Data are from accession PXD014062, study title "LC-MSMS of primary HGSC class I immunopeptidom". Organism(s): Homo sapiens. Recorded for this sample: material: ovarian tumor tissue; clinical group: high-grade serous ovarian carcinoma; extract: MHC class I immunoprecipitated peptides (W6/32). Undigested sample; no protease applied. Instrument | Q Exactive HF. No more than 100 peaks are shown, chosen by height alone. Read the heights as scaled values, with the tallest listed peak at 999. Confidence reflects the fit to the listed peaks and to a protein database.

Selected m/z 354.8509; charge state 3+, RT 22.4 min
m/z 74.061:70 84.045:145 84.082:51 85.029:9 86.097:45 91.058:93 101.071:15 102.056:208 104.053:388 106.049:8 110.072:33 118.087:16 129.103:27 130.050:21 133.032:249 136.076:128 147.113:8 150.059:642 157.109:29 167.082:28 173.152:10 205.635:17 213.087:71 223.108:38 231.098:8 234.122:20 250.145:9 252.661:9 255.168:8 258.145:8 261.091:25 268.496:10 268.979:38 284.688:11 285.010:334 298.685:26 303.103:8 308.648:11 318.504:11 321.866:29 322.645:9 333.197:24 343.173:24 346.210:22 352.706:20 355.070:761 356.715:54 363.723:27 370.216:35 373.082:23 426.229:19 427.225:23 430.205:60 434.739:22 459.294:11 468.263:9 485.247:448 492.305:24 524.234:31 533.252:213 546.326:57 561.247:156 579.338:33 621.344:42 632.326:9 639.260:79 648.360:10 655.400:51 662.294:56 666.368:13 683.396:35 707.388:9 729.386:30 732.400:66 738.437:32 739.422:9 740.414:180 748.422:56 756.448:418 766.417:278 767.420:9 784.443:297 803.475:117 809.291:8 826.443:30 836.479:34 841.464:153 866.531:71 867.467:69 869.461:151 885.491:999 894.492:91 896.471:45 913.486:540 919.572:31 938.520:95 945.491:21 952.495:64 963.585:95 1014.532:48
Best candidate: RPRVSSTEM (confidence 99%)
Formula: C42H75N15O15S
Bonds covered: 6 of 8
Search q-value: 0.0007
Taxon: Homo sapiens
Stretches of unproven order: R1-R3
Peak identities: 74.061 T immonium; 84.045 E-H2O immonium; 102.056 E immonium; 104.053 M immonium; 150.059 y1; 205.635 b3(2+); 255.168 b4(2+); 261.091 y2-H2O; 298.685 b5(2+); 333.197 b6-H2O(2+); 492.305 b4-NH3; 579.338 b5-NH3; 655.400 a6; 666.368 b6-NH3; 683.396 b6; 756.448 a7; 784.443 b7; 885.491 a8; 913.486 b8